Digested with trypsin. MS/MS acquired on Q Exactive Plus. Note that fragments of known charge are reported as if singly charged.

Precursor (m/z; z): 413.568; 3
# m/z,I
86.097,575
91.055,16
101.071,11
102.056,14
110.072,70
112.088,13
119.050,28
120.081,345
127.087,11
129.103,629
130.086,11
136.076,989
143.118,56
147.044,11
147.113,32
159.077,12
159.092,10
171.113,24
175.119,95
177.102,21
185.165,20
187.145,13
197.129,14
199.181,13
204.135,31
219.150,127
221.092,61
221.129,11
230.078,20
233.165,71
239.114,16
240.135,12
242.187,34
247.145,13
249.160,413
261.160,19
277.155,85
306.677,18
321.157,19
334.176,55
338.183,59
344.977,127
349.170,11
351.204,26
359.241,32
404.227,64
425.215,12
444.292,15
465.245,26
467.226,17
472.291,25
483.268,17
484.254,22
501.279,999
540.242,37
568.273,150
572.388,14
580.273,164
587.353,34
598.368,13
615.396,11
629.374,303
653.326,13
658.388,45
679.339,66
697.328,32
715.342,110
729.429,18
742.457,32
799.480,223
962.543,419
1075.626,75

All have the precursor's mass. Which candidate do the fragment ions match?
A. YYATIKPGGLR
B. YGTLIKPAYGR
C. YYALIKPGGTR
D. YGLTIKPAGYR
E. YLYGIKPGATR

Candidate E, YLYGIKPGATR. Number of matched b and y ions: 2 for A, 3 for B, 2 for C, 5 for D and 9 for E.

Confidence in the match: 0.99
Annotation: 86.097: imm L/I, 112.088: imm R-17, 136.076: imm Y, 143.118: int(GI-28), 171.113: int(GI), 175.119: y1, 221.092: int(YG), 242.187: int(IK), 249.160: a2, 277.155: b2, 306.677: y6-17^2, 334.176: int(LYG), 404.227: y4, 483.268: y5-18, 484.254: y5-17, 501.279: y5, 629.374: y6, 742.457: y7, 799.480: y8, 962.543: y9, 1075.626: y10